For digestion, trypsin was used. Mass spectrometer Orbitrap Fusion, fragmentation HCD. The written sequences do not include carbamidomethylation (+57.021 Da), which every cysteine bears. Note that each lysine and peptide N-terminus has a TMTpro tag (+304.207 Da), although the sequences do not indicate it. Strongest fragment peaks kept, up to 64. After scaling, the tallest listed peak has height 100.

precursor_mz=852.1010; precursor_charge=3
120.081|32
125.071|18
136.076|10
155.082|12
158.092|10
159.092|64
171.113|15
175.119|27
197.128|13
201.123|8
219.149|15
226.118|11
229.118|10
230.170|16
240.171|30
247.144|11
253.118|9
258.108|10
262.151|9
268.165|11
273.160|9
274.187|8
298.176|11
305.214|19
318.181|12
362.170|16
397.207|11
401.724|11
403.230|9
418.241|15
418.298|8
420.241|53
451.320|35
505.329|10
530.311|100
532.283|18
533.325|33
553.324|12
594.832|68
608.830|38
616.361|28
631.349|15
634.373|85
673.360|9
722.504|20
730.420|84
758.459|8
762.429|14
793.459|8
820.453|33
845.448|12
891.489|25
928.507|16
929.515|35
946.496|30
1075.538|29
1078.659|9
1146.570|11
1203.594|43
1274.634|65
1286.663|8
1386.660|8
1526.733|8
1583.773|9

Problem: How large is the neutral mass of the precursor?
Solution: The m/z less the proton mass (1.00728), all multiplied by 3, is 2553.281 Da.

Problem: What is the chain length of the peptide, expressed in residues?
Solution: A total of 21 residues.

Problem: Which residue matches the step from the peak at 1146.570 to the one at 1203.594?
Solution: Subtraction gives 57.024, which matches the residue mass of glycine (G) (57.021).

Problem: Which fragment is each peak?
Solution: y_1 = 175.12; y_4 = 418.24; y_5 = 532.28; y_6 = 631.35; y_7 = 730.42; y_8 = 845.45; y_9 = 946.50; y_10 = 1075.54; y_11 = 1146.57; y_12 = 1203.59; y_13 = 1274.63; b_1 = 420.24; b_2 = 533.33; b_3 = 634.37; b_4 = 820.45; b_5 = 891.49; y_1-NH3 = 158.09; y_14-NH3 = 1386.66; b_3-H2O = 616.36; a_2 = 505.33; internal EAG = 258.11; immonium W = 159.09; whole tag = 305.21

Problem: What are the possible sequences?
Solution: {"DITWAM[Oxidation]LEAGAETDVVNSVGR": 0.99}

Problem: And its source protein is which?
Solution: Ankyrin repeat and MYND domain containing 2 (Ankmy2, A0ABK0LW01), residues 158 to 178.

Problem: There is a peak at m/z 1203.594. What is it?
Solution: You are looking at y_12 at m/z 1203.594, which corresponds to the last 12 residues (GAETDVVNSVGR), charge 1+.